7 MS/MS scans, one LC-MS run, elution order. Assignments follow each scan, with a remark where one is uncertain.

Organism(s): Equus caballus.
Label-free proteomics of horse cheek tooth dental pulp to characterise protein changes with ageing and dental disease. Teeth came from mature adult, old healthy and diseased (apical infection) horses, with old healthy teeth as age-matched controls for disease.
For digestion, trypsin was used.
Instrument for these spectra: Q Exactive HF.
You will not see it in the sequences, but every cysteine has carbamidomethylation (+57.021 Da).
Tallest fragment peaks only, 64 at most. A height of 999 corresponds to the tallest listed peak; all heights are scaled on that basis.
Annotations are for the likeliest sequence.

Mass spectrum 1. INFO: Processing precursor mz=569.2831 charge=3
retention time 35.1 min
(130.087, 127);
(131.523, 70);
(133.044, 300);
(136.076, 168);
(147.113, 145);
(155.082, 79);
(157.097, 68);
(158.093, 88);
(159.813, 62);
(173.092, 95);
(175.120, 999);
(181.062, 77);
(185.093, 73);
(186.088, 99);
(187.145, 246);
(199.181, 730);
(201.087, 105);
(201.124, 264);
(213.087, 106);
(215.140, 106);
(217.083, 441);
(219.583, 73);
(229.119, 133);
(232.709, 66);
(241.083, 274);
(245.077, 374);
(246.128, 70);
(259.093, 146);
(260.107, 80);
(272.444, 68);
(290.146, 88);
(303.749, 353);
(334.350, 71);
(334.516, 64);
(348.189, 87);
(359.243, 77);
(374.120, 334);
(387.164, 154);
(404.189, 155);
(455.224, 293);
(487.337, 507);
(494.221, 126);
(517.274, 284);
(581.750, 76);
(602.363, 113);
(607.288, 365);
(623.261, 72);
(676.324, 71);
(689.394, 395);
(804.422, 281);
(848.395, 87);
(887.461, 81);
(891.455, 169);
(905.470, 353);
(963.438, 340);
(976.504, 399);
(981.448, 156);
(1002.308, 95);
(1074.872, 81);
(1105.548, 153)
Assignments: 147.113 (y1 +K); 487.337 (y4 +LRA); 602.363 (y5 +D); 689.394 (y6 +S); 804.422 (y7 +D); 905.470 (y8 +T); 976.504 (y9 +A); 1105.548 (y10 +E); 130.087 (y1-NH3); 201.124 (y2-NH3); 887.461 (y8-H2O); 199.181 (a2); 374.120 (internal DEE)
Likeliest peptide: LLDEEEATDSDLRAK selected as M+1
Assignment confidence: confident, 99%

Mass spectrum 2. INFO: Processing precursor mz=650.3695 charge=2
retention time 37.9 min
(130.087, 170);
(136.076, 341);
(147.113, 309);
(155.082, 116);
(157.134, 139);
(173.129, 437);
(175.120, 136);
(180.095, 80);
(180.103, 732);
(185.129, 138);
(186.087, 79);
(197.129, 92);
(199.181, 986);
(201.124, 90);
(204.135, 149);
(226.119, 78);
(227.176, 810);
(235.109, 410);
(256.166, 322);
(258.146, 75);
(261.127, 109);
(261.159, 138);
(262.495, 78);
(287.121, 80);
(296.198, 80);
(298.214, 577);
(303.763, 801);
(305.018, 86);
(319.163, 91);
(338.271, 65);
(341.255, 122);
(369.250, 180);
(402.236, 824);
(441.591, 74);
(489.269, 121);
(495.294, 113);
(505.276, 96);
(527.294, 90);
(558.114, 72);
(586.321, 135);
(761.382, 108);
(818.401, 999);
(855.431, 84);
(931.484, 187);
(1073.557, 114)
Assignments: 147.113 (y1 +K); 402.236 (y4 +PSA); 489.269 (y5 +S); 761.382 (y8 +GNT); 818.401 (y9 +G); 931.484 (y10 +L); 1073.557 (y12 +AA); 227.176 (b2 +LL); 298.214 (b3 +A); 369.250 (b4 +A); 130.087 (y1-NH3); 201.124 (y2-NH3); 199.181 (a2); 341.255 (a4); 157.134 (internal LA-CO); 185.129 (internal LA); 256.166 (internal LAA)
Likeliest peptide: LLAALGGNTSPSAK
Assignment confidence: confident, 99%

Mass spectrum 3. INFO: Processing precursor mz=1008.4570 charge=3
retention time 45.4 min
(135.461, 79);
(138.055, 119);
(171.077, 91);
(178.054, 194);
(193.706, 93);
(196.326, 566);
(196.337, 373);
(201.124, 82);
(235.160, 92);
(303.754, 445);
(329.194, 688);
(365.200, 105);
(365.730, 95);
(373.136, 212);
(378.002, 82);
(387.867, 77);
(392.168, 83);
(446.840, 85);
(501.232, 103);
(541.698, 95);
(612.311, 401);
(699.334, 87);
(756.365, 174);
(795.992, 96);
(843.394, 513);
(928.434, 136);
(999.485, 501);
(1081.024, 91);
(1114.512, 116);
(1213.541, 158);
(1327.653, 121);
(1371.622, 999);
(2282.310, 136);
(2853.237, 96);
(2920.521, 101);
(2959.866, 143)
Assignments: nothing assigned
Likeliest peptide: unassigned

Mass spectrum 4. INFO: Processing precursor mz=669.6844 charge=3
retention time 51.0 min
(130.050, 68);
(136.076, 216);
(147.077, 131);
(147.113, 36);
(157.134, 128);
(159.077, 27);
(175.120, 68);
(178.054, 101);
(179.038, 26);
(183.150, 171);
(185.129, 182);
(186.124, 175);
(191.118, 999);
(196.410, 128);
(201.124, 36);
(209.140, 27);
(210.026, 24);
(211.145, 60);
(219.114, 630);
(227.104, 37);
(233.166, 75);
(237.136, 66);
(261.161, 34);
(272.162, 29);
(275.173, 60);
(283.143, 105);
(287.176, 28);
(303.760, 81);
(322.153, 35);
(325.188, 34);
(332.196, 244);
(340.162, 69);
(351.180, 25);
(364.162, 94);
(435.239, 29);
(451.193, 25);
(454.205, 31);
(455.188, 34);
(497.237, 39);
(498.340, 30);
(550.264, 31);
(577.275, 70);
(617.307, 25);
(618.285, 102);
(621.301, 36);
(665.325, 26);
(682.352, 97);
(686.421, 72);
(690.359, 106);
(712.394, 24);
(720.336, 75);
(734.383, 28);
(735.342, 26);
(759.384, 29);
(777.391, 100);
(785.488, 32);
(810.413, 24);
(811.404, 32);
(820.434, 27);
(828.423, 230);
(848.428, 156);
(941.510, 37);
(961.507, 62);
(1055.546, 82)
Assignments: 147.077 (y1 +Q); 275.173 (y2 +K); 618.285 (y6); 828.423 (y8 +PI); 941.510 (y9 +L); 1055.546 (y10 +N); 759.384 (y14 2+); 219.114 (b2 +AF); 332.196 (b3 +L); 130.050 (y1-NH3); 811.404 (y8-NH3); 191.118 (a2); 157.134 (internal LA-CO); 159.077 (internal AS); 183.150 (internal LP-CO); 185.129 (internal LA); 186.124 (internal GK); 209.140 (internal HV-CO); 211.145 (internal LP); 227.104 (internal PE); 233.166 (internal FL-CO); 237.136 (internal HV); 261.161 (internal FL); 272.162 (internal LAS); 325.188 (internal NLP); 351.180 (internal HVN); 364.162 (internal PEH); 451.193 (internal SPEH); 497.237 (internal PINGN(deam)); 577.275 (internal PEHVN); 690.359 (internal PEHVNL)
Likeliest peptide: AFLASPEHVNLPINGN(deam)GKQ
Assignment confidence: likely, 65%
Other contenders: AFLASPEHVNLPIN(deam)GNGKQ (unlikely, 25%)

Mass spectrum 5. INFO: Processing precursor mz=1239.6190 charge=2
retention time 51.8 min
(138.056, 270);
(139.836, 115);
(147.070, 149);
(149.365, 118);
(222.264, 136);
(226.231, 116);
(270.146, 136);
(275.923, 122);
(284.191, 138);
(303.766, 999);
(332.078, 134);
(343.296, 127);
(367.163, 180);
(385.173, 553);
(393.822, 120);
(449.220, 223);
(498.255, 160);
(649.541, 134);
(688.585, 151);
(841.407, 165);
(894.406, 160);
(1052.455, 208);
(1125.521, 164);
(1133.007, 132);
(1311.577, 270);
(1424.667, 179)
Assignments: 449.220 (y4); 894.406 (y9); 1052.455 (y11 +GT); 1311.577 (y14 +STA); 1424.667 (y15 +I)
Likeliest peptide: VIPATDLSQQISTAGTEASGTGNMK selected as M+1
Assignment confidence: possible, 60%
Other contenders: anything else (possible, 40%)

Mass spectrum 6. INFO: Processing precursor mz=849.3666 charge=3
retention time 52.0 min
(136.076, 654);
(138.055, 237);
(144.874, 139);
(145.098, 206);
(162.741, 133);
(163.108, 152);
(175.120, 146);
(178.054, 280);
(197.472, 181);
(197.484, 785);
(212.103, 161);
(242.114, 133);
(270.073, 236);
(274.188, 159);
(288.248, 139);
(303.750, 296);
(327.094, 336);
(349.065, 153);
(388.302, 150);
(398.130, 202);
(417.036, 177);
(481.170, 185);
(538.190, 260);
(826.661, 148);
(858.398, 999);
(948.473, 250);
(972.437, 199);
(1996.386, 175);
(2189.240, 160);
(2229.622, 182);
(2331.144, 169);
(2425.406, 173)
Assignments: 175.120 (y1 +R); 274.188 (y2 +V); 858.398 (y7); 972.437 (y8 +N); 136.076 (immonium Y)
Likeliest peptide: NGNYCVLQMDQSYNPDENEVR selected as M+1
Assignment confidence: possible, 55%
Other contenders: anything else (possible, 45%)

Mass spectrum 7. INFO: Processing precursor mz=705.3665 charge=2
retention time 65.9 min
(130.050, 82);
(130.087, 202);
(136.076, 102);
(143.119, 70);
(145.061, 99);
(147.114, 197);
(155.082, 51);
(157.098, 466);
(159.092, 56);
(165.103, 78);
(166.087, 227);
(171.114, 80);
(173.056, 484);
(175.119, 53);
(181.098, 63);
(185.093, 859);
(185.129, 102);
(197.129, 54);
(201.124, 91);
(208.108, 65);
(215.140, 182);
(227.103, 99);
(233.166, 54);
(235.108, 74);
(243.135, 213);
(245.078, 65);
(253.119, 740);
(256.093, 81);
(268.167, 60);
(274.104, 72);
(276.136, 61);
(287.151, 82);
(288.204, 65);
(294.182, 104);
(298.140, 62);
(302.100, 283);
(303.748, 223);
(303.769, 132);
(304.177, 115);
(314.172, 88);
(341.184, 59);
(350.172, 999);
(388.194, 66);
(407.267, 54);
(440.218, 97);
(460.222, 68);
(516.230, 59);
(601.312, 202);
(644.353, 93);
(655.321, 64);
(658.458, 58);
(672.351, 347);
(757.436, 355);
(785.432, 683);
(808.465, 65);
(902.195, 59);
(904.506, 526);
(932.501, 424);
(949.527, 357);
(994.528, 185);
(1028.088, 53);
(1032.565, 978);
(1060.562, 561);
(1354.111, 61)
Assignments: 166.087 (y1 +F); 253.119 (y2 +S); 350.172 (y3 +P); 304.177 (b2 +FR); 601.312 (b5 +APE); 672.351 (b6 +A); 785.432 (b7 +L); 932.501 (b8 +F); 1060.562 (b9 +Q); 235.108 (y2-H2O); 460.222 (y4-H2O); 287.151 (b2-NH3); 655.321 (b6-NH3); 644.353 (a6); 757.436 (a7); 904.506 (a8); 1032.565 (a9); 298.140 (internal APE); 314.172 (internal EAL)
Likeliest peptide: FRAPEALFQPSF
Assignment confidence: confident, 99%